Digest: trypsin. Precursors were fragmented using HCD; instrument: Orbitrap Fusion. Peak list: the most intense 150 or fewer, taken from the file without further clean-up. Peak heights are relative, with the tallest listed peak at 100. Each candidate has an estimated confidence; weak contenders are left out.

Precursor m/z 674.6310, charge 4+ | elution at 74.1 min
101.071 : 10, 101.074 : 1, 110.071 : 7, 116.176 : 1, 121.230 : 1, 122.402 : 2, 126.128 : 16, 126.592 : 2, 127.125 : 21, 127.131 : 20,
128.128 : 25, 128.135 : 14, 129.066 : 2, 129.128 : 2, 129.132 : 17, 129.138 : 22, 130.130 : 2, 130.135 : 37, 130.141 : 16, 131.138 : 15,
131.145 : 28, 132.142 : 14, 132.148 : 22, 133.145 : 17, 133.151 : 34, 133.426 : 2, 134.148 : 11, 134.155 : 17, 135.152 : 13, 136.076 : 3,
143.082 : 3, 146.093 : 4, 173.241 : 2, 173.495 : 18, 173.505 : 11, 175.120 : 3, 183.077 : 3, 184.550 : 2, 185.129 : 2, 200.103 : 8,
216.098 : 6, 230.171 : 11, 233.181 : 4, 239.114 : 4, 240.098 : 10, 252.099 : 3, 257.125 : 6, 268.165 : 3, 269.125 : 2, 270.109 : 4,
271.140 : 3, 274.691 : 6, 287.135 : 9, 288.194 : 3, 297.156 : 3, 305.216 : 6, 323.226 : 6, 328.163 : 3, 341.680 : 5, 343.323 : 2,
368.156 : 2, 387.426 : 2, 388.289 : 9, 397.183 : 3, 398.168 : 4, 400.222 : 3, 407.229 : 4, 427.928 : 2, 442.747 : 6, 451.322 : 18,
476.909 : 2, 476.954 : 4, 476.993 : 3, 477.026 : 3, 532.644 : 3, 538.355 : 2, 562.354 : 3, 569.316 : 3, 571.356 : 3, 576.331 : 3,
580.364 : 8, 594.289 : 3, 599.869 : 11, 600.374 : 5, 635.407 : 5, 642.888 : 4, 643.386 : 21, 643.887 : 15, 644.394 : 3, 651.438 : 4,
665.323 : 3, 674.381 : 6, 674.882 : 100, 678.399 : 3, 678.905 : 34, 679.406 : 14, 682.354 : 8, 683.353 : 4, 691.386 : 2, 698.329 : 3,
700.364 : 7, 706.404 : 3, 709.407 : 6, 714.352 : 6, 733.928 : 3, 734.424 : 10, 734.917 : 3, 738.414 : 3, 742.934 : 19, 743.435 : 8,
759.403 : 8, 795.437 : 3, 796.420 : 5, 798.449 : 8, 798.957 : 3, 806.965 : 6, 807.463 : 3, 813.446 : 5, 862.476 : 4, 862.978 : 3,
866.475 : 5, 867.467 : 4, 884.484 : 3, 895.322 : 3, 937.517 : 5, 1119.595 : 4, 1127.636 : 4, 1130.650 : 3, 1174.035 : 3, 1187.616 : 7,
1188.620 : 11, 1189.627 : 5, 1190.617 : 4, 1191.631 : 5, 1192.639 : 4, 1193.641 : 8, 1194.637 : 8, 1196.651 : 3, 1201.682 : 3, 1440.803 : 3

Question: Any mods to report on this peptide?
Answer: Yes. Reportable: a TMTpro tag on K17 and a TMTpro tag on K20.

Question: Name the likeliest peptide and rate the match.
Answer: QSAQLTALAAQQQASGK(+304.21)EEK(+304.21) [0.99]

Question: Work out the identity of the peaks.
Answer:
m/z 101.071: a1
m/z 126.128: tag reporter
m/z 127.125: tag reporter
m/z 127.131: tag reporter
m/z 128.128: tag reporter
m/z 128.135: tag reporter
m/z 129.128: tag reporter
m/z 129.132: tag reporter
m/z 129.138: tag reporter
m/z 130.130: tag reporter
m/z 130.135: tag reporter
m/z 130.141: tag reporter
m/z 131.138: tag reporter
m/z 131.145: tag reporter
m/z 132.142: tag reporter
m/z 132.148: tag reporter
m/z 133.145: tag reporter
m/z 133.151: tag reporter
m/z 134.148: tag reporter
m/z 134.155: tag reporter
m/z 135.152: tag reporter
m/z 143.082: int(AA)
m/z 185.129: int(AL)
m/z 200.103: int(AQ)
m/z 216.098: b2
m/z 257.125: int(QQ)
m/z 269.125: b3-H2O
m/z 270.109: b3-NH3
m/z 271.140: int(AAQ)
m/z 287.135: b3
m/z 305.216: intact tag
m/z 328.163: int(AQQ)
m/z 397.183: b4-H2O
m/z 398.168: b4-NH3
m/z 400.222: int(SAQL)
m/z 451.322: y1
m/z 562.354: y2-H2O
m/z 571.356: y4²⁺
m/z 580.364: y2
m/z 599.869: y5²⁺
m/z 600.374: y5²⁺ M+1
m/z 643.386: y6²⁺
m/z 643.887: y6²⁺ M+1
m/z 644.394: y6²⁺ M+2
m/z 678.905: y7²⁺
m/z 679.406: y7²⁺ M+1
m/z 682.354: b7-H2O
m/z 683.353: b7-H2O M+1
m/z 700.364: b7
m/z 706.404: int(SGK(+304.21)E)
m/z 709.407: y3
m/z 733.928: y8-H2O²⁺
m/z 734.424: y8-NH3²⁺
m/z 742.934: y8²⁺
m/z 743.435: y8²⁺ M+1
m/z 795.437: b8-H2O
m/z 796.420: b8-NH3
m/z 798.449: y9-NH3²⁺
m/z 798.957: y9-NH3²⁺ M+1
m/z 806.965: y9²⁺
m/z 807.463: y9²⁺ M+1
m/z 813.446: b8
m/z 862.476: y10-NH3²⁺
m/z 862.978: y10-NH3²⁺ M+1
m/z 866.475: b9-H2O
m/z 867.467: b9-NH3
m/z 884.484: b9
m/z 937.517: b10-H2O
m/z 1193.641: b12-H2O
m/z 1194.637: b12-H2O M+1

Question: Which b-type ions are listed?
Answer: b2, b3, b7, b8 and b9.

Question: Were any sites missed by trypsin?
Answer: Number missed: 1, directly after K17.

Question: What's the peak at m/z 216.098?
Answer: m/z 216.098 = b2; the first 2 residues (QS), charge 1+.

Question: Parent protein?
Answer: Synapse-associated protein 1 (Syap1, Q9D5V6), residues 225 to 244.